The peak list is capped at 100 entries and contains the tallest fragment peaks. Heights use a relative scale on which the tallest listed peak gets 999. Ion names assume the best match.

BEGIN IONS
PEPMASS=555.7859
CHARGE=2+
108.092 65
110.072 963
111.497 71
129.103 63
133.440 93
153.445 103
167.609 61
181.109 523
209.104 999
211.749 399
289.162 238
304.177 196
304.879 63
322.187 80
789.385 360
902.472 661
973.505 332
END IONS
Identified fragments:
ion	m/z
y(3)	289.16
y(8)	789.39
y(9)	902.47
y(10)	973.51
b(2)	209.10
b(3)	322.19
b(3)-H2O	304.18
a(2)	181.11
H immonium	110.07
What it could be:
- HAIGLQSDGGR	probable, 90%
Modifications: none; Elemental formula: C45H75N17O16; Calculated mass: 1109.5578 Da; Explained intensity: 83%; Bond coverage: 4 of 10; Protein: PTS system glucose-specific EIICBA component (ptsG, P20166); Location: 605-615; Precursor neutral mass: 1109.557 Da; Order taken from the database: G4-D8, G9-R11

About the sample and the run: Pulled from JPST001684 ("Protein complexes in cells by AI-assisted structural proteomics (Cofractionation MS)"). Taxonomy: Bacillus subtilis subsp. subtilis str. 168. Recorded for this sample: strain: 168. The enzyme used for digestion was trypsin. Spectra from Q Exactive.